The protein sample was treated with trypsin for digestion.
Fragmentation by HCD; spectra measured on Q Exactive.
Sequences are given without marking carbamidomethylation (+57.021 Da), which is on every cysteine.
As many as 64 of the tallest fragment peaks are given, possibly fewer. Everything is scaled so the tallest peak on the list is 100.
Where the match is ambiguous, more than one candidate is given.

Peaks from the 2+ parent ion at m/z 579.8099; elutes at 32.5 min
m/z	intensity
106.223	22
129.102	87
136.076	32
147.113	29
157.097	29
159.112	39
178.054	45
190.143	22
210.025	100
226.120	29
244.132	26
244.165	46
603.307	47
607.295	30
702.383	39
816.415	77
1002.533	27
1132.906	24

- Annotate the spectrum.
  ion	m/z
y1	147.113
y2	244.165
y6	603.307
y7	702.383
y8	816.415
y10	1002.533
b2	157.097
b3	244.132
b3-H2O	226.120
a2	129.102

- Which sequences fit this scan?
  GVSVNVSNASPK
How sure: 0.99
Close rivals: none

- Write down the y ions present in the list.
  y1, y2, y6, y7, y8 and y10.

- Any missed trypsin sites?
  No missed cleavages.

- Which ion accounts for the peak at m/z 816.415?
  The peak at m/z 816.415 is the ion y8, which here means the last 8 residues (NVSNASPK), charge 1+.

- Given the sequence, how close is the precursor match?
  Theoretical m/z = 579.8093, thus error = +1.0 ppm.